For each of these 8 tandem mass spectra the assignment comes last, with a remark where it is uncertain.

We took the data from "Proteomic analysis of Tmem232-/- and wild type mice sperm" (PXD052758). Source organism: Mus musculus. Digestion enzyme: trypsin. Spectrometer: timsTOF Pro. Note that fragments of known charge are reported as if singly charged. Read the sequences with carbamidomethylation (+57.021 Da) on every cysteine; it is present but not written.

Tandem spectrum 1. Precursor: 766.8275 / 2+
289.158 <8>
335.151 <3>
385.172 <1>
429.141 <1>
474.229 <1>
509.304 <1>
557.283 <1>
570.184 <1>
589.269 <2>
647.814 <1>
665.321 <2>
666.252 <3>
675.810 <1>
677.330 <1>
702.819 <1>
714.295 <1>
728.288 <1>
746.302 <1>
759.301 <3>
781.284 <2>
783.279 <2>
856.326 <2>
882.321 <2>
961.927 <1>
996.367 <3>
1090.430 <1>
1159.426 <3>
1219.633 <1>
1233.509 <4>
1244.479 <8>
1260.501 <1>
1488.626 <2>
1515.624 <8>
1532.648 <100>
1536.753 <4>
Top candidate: LGEEFEETTADNR + a sodium ion in place of a proton (+21.982 Da) (site open)
Estimated probability: 0.30
Peak assignments:
289.16 → y_2
856.33 → b_7
1233.51 → y_10
1244.48 → b_11

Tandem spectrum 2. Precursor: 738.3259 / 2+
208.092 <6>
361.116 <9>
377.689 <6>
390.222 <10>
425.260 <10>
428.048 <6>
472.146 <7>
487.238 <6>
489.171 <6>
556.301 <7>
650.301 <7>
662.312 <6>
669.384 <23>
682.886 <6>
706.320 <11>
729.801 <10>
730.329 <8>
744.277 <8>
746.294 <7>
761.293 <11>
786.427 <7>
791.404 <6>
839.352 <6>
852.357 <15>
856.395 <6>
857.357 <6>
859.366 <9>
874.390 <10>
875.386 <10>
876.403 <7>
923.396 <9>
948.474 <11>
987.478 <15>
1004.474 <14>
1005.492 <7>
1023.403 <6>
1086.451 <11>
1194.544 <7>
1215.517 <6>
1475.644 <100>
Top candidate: DMNQILDAYENK, carrying a sodium ion in place of a proton (+21.982 Da) at an undetermined site
Estimated probability: 0.90
Taxon: Mus musculus
Peak assignments:
361.12 → b_3
472.15 → b_4-NH3
489.17 → b_4
729.80 → precursor-NH3²⁺
744.28 → y_6-NH3
761.29 → y_6
852.36 → b_7
856.40 → y_7-H2O
857.36 → y_7-NH3
874.39 → y_7
875.39 → y_7 iso1
923.40 → b_8
987.48 → y_8
1086.45 → b_9
1215.52 → b_10
1475.64 → precursor

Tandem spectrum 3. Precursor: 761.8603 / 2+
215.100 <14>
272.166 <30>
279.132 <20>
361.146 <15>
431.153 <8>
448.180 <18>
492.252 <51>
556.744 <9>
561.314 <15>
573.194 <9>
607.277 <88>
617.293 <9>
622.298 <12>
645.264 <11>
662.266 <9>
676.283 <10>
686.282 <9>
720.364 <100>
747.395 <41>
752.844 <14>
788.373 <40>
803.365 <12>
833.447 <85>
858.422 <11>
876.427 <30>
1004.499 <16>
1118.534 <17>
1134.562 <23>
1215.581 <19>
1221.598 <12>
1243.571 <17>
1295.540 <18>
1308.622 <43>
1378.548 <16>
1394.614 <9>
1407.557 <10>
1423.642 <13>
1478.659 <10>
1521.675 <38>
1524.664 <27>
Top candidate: VDSSN[-17.0265]GFLIDGYPR
Estimated probability: 0.70
Peak assignments:
215.10 → b_2
272.17 → y_2
492.25 → y_4
607.28 → y_5
720.36 → y_6
752.84 → precursor-H2O²⁺
803.37 → b_8
833.45 → y_7
1134.56 → y_10
1221.60 → y_11
1308.62 → y_12
1423.64 → y_13

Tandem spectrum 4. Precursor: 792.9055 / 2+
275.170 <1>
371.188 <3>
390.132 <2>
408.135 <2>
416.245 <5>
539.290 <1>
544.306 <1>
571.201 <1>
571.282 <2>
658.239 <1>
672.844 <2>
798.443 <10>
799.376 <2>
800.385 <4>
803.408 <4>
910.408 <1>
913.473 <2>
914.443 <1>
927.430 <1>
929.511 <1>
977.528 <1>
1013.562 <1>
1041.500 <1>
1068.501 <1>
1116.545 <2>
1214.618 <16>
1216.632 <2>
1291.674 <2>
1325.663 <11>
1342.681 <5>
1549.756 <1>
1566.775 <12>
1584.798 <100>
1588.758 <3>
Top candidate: LEQPGKECVQPATK
Estimated probability: 0.90
Modified residues: only the fixed ones
Formula: C67H113N19O23S
Theoretical neutral mass: 1583.7977 Da
Taxon: Mus musculus
Peak assignments:
371.19 → b_3
416.25 → y_4
544.31 → y_5
803.41 → y_7
914.44 → y_8-H2O
1041.50 → b_9
1214.62 → y_11
1325.66 → y_12-NH3
1342.68 → y_12
1584.80 → precursor

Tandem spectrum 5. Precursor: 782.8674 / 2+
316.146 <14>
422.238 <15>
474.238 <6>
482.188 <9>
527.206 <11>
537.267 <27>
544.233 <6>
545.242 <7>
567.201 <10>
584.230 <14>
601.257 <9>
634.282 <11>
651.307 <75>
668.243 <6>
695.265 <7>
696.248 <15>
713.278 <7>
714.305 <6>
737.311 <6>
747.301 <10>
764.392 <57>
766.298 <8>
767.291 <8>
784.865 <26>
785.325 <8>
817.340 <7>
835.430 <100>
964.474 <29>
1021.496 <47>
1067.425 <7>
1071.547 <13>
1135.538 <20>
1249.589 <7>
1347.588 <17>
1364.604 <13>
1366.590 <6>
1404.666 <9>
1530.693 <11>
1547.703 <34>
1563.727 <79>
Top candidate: SLDNNGEALNN[+0.9840]FQK
Estimated probability: 0.95
Modified residues: deamidation on N11
Formula: C65H101N19O26
Theoretical neutral mass: 1563.7165 Da
Taxon: Mus musculus
Peak assignments:
316.15 → b_3
422.24 → y_3
527.21 → b_5-NH3
537.27 → y_4
544.23 → b_5
584.23 → b_6-NH3
601.26 → b_6
634.28 → y_5-NH3
651.31 → y_5
713.28 → b_7-NH3
764.39 → y_6
835.43 → y_7
964.47 → y_8
1021.50 → y_9
1135.54 → y_10
1249.59 → y_11
1347.59 → y_12-NH3
1364.60 → y_12

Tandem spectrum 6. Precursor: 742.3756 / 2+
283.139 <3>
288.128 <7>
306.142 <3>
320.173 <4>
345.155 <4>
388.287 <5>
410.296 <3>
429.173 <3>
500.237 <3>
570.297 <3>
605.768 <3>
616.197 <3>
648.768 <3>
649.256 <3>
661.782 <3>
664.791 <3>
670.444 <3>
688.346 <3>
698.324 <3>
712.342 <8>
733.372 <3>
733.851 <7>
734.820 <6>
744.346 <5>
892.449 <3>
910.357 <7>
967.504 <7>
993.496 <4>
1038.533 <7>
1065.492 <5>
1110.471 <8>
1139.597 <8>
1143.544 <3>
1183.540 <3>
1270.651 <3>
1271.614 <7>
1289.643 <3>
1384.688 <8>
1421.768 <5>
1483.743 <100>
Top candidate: VNMTAEEEGLLKK with a sodium ion in place of a proton (+21.982 Da) (unlocalised)
Estimated probability: 0.90
Taxon: Mus musculus
Peak assignments:
345.16 → b_3
388.29 → y_3
429.17 → b_4-NH3
570.30 → y_10²⁺
733.37 → precursor-H2O²⁺
733.85 → precursor-NH3²⁺
967.50 → y_8
1038.53 → y_9
1139.60 → y_10
1270.65 → y_11
1384.69 → y_12
1483.74 → precursor

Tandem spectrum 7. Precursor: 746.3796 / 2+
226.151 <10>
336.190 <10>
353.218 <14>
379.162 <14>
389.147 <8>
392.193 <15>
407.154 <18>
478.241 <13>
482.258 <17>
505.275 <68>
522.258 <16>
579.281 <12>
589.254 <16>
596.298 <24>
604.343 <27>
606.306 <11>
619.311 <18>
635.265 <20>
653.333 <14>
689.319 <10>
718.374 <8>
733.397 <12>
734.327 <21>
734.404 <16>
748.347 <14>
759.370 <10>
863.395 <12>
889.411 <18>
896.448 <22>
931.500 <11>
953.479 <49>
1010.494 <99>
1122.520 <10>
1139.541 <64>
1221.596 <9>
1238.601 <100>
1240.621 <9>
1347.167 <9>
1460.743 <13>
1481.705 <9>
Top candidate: [+26.0157]-QVVEGGYEVLNMK
Estimated probability: 0.85
Modified residues: an acetaldehyde adduct on the N-terminus
Theoretical neutral mass: 1490.7439 Da
Taxon: Mus musculus
Peak assignments:
226.15 → a_2
336.19 → b_3-NH3
353.22 → b_3
392.19 → y_3
407.15 → internal-EGGY
482.26 → b_4
505.28 → y_4
522.26 → b_5-NH3
579.28 → b_6-NH3
596.30 → b_6
604.34 → y_5
733.40 → y_6
759.37 → b_7
896.45 → y_7
953.48 → y_8
1010.49 → y_9
1122.52 → y_10-NH3
1139.54 → y_10
1221.60 → y_11-NH3
1238.60 → y_11

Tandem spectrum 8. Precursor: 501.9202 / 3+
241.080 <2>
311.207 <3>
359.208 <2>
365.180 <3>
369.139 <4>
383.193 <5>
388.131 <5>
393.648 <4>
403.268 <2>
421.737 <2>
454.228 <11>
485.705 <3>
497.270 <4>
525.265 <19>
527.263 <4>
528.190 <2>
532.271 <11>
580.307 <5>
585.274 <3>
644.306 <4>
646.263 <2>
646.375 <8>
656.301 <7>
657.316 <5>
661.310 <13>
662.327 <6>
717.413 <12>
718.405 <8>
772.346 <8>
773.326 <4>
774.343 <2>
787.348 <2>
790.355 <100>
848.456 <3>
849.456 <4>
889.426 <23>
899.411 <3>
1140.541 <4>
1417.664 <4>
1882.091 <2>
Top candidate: AIT[-18.0106]DAAMMAEELKK
Estimated probability: 0.25
Alternative assignments: AITD[-18.0106]AAMMAEELKK (0.15)
Peak assignments for the first candidate:
359.21 → y_6²⁺
365.18 → b_4-H2O
383.19 → b_4
454.23 → b_5
497.27 → a_6
525.27 → b_6
646.38 → y_5
656.30 → b_7
717.41 → y_6
787.35 → b_8
848.46 → y_7